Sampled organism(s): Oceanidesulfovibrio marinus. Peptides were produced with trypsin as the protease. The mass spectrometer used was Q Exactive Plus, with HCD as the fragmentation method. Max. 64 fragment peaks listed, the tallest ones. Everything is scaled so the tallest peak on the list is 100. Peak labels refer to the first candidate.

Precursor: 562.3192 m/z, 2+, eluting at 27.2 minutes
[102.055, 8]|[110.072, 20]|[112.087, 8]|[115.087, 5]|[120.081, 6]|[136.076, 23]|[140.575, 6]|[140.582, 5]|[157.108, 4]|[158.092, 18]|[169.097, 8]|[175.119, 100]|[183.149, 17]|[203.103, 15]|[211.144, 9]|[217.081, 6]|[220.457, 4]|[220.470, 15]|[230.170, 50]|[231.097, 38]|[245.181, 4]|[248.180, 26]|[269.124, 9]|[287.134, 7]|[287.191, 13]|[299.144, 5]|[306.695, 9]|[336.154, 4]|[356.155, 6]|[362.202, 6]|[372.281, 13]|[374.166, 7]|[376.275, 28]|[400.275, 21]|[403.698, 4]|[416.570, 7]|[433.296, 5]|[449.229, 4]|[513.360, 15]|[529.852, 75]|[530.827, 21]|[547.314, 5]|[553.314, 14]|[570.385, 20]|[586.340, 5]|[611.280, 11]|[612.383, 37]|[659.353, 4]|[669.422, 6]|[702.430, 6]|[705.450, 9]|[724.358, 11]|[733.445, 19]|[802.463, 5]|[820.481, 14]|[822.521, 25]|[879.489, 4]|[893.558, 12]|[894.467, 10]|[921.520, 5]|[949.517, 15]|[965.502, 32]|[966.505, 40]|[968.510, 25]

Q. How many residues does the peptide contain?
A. It has 8 residues.

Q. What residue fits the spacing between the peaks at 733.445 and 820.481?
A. That is a gap of 87.036, so it matches serine (S) (residue mass 87.032).

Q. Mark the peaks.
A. 102.055 imm(E) | 112.087 imm(R-NH3) | 136.076 imm(Y) | 157.108 y1-H2O | 158.092 y1-NH3 | 175.119 y1 | 230.170 tag ion | 287.134 y2-NH3 | 287.191 b1 | 372.281 a2 | 374.166 y3-NH3 | 400.275 b2 | 513.360 b3 | 553.314 p-H2O 2+ | 570.385 b4 | 611.280 y5 | 705.450 a5 | 724.358 y6 | 733.445 b5 | 802.463 b6-H2O | 820.481 b6 | 921.520 a7 | 949.517 b7

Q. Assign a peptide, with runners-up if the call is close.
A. (+229.16)-GILGYSER
Assignment confidence: firm
Lower-ranked matches: -

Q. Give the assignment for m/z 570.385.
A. You are looking at b4 at m/z 570.385, which corresponds to the first 4 residues (GILG), charge 1+.

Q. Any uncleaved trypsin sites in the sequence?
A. No site was missed.

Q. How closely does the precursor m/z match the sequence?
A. With a calculated m/z of 562.3191, the error comes to +0.2 ppm.

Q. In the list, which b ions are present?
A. b1, b2, b3, b4, b5, b6 and b7.